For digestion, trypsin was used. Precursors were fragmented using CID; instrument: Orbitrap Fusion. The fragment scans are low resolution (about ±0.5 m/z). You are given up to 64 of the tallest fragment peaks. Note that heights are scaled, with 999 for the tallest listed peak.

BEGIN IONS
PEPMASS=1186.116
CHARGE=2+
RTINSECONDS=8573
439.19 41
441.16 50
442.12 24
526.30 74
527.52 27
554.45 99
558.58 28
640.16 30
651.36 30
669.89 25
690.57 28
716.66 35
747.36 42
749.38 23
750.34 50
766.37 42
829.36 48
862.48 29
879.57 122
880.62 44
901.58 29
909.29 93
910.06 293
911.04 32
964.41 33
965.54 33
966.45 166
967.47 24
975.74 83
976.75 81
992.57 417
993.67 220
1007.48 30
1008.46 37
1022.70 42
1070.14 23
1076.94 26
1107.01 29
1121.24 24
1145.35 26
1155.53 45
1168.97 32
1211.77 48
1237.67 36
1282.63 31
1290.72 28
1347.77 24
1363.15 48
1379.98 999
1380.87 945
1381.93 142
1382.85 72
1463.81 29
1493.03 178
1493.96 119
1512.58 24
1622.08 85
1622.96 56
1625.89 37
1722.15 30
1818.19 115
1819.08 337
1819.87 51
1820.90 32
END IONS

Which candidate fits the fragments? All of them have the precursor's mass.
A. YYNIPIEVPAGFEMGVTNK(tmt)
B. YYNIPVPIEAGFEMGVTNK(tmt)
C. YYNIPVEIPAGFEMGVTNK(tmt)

Choice C, YYNIPVEIPAGFEMGVTNK(tmt). Matched b and y ions by option: 15 for A, 15 for B and 18 for C.

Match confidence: 0.99
Fragment assignments: 690.57 is y4 | 1211.77 is y9 | 1379.98 is y11 | 1493.03 is y12 | 1622.08 is y13 | 1818.19 is y15 | 966.45 is y16^2+ | 441.16 is b3 | 554.45 is b4 | 651.36 is b5 | 879.57 is b7 | 992.57 is b8 | 862.48 is b7-NH3 | 975.74 is b8-NH3 | 1347.77 is b12-NH3 | 526.30 is a4 | 880.62 is b7 iso1 | 993.67 is b8 iso1 | 1380.87 is y11 iso1 | 1622.96 is y13 iso1